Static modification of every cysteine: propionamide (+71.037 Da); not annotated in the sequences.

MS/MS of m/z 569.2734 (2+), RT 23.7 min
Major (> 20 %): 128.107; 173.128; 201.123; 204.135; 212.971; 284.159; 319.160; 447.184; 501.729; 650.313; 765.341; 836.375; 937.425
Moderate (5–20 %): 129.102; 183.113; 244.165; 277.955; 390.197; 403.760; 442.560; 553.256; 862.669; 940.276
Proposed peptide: VTTADPYAN[+0.9840]GK - 99%
PTMs: deamidation on N9; Formula: C49H76N12O19; Calculated monoisotopic mass: 1136.5350 Da; Mass error: -2.4 ppm; Intensity explained: 72%; Cleavages seen: 8 of 10; Organism: Bos taurus; Neutral mass: 1136.532 Da; Order not shown by the fragments: V1-T2, G10-K11
Peak assignments: y1-H2O 129.102; a2 173.128; b2-H2O 183.113; b2 201.123; y2 204.135; b3-H2O 284.159; y3 319.160; y4 390.197; int ADPY 447.184; y5 553.256; y6 650.313; y7 765.341; y8 836.375; y9 937.425

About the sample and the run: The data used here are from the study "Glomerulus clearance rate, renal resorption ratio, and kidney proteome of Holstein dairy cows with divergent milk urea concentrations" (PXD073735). The material is from Bos taurus. Sample details: strain: German Holstein; material: kidney cortex and medulla; medium: total mixed ration, 15% crude protein. Digest: trypsin. Spectra from Q Exactive HF.